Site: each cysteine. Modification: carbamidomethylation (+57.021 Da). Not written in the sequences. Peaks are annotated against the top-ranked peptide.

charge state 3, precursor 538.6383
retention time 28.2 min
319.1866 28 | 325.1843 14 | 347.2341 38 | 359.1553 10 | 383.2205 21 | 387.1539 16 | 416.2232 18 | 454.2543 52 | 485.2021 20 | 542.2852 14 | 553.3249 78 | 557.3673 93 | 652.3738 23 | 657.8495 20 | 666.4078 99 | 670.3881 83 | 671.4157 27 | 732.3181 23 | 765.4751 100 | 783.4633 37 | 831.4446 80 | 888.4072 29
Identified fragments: 347.2341 is y3 +ISK, 557.3673 is y5 +PI, 671.4157 is y6 +N, 831.4446 is y7 +C, 416.2232 is y7(2+), 670.3881 is b6, 783.4633 is b7 +I, 652.3738 is b6-H2O
Match: LKELEGICNPIISK
Match confidence: 90%
Mods: only the fixed ones
Elemental formula: C71H124N18O22S
Error: +4.5 ppm
Explained intensity: 43%
Cleavages seen: 5 of 13
Neutral mass: 1612.893 Da

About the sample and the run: Species of origin: Arabidopsis thaliana. Sample details: material: rosette leaf, StrepTactin affinity eluate. Protease used: trypsin. Instrument | Q Exactive.